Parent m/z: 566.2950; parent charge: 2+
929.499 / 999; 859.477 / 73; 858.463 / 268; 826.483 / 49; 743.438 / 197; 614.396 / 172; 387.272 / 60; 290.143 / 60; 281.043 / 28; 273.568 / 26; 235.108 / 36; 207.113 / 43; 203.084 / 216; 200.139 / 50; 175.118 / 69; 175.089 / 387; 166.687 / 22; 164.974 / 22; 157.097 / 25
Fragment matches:
* 929.499 = y(8)
* 175.089 = a(2)
* 858.463 = y(7)
* 203.084 = b(2)
* 743.438 = y(6)
* 614.396 = y(5)
* 175.118 = y(1)
* 387.272 = y(3)
Candidate: AMADENIIVR
Reliability: near certain
Chemical formula: C47H82N14O16S
Calculated mass: 1130.5754 Da
Matched intensity: 84%
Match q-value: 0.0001
From protein: Methylcrotonoyl-CoA carboxylase beta chain, mitochondrial (MCCC2, Q9HCC0)
Taxon: Homo sapiens

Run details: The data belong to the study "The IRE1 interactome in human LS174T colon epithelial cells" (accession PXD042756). Organism: Homo sapiens. The sample: strain: LS174T; material: colon epithelial cell line. The digestion used trypsin. The data come from Q Exactive. The software merged each recognised isotope cluster into one peak at charge 1.